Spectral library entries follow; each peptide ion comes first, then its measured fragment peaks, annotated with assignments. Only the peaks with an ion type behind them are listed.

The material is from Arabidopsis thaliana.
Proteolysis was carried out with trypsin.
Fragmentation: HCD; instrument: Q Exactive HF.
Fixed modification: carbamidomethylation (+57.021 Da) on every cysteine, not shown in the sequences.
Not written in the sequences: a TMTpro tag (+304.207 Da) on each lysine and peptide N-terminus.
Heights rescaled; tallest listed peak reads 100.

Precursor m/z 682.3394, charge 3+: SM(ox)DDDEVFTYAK
102.055	32	E immonium
104.053	6	M immonium
120.081	59	F immonium
136.076	64	Y immonium
305.214	27	whole tag
451.319	100	y1
522.356	43	y2
539.277	7	b2
685.419	21	y3
769.338	8	b4
786.470	13	y4
820.361	14	b5-64
884.368	11	b5
1013.404	29	b6
1015.567	6	y6-17
1016.564	8	y6-17 isotope
1112.471	16	b7
Probability correct: 99%

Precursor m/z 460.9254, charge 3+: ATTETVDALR
102.055	68	E immonium
112.087	12	R-17 immonium
157.133	7	AL-28 internal
158.092	26	y1-17
159.076	8	DA-28 internal
173.128	28	TV-28 internal
175.119	78	y1
183.112	6	TV-18 internal
185.092	7	TT-18 internal
185.128	5	AL internal
187.071	11	DA internal
201.123	12	TV internal
203.102	6	TT internal
213.086	10	TE-18 internal
215.102	6	VD internal
231.097	10	TE internal
271.176	14	y2-17
286.139	7	VDA internal
288.202	16	y2
298.138	5	TVD-18 internal
305.214	56	whole tag
316.150	7	TVD internal
348.255	17	a1
359.239	72	y3
376.251	65	b1
449.302	6	a2
457.237	8	y4-17
459.287	27	b2-18
474.266	100	y4
477.298	40	b2
550.349	6	a3
560.335	39	b3-18
573.334	39	y5
578.345	33	b3
674.381	44	y6
679.391	8	a4
707.388	23	b4
785.409	12	y7-18
790.425	11	b5-18
803.426	7	y7
808.440	5	b5
Probability correct: 99%

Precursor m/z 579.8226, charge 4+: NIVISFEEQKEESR
101.071	5	Q immonium
102.055	11	E immonium
120.081	52	F immonium
175.119	16	y1
262.151	13	y2
305.214	46	whole tag
391.192	4	y3
391.263	5	a1
419.257	81	b1
504.347	25	a2
520.234	5	y4
532.342	100	b2
540.802	5	y6^2
603.416	5	a3
605.322	9	y7^2
631.410	45	b3
743.378	9	y9^2
744.497	4	b4
786.895	24	y10^2
843.440	22	y11^2
Probability correct: 99%

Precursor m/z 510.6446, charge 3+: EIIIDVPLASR
112.087	3	R-17 immonium
158.092	6	y1-17
159.076	2	AS internal
175.119	16	y1
183.149	21	PL-28 internal
185.129	1	LA internal
197.128	1	VP internal
199.180	3	II-28 internal
201.123	3	ID-28 internal
211.144	14	PL internal
227.175	2	II internal
229.118	12	ID internal
245.124	5	y2-17
262.151	4	y2
272.166	16	y5^2
282.181	11	PLA internal
305.214	3	whole tag
312.155	2	DVP internal
316.161	7	y3-17
333.188	18	y3
342.202	3	IID internal
369.212	2	PLAS internal
406.261	6	a1
429.244	2	y4-17
434.256	67	b1
446.271	20	y4
483.291	2	y9-18^2
519.346	13	a2
525.314	5	y5-18
526.297	10	y5-17
543.324	100	y5
547.340	94	b2
624.383	1	y6-18
625.365	1	y6-17
632.429	7	a3
642.392	27	y6
660.424	62	b3
739.409	1	y7-18
740.396	1	y7-17
757.418	26	y7
773.508	4	b4
870.502	8	y8
888.534	32	b5
Probability correct: 99%

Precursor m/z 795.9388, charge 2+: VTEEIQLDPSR
101.072	1	Q immonium
102.056	2	E immonium
112.087	2	R-17 immonium
157.098	1	PS-28 internal
158.093	2	y1-17
175.119	18	y1
185.093	2	PS internal
213.087	2	DP internal
231.098	1	TE internal
245.125	2	y2-17
259.093	1	EE internal
300.120	1	DPS internal
305.214	7	whole tag
341.194	5	y3-18
342.178	8	y3-17
359.204	100	y3
360.141	2	TEE internal
376.288	7	a1
404.283	13	b1
457.205	2	y4-17
474.231	2	y4
505.333	2	b2
634.376	4	b3
735.424	2	a4
763.416	11	b4
786.938	1	precursor-18^2
828.466	3	y7
876.501	7	b5
957.514	2	y8
1004.558	7	b6
1416.765	2	b10
Probability correct: 99%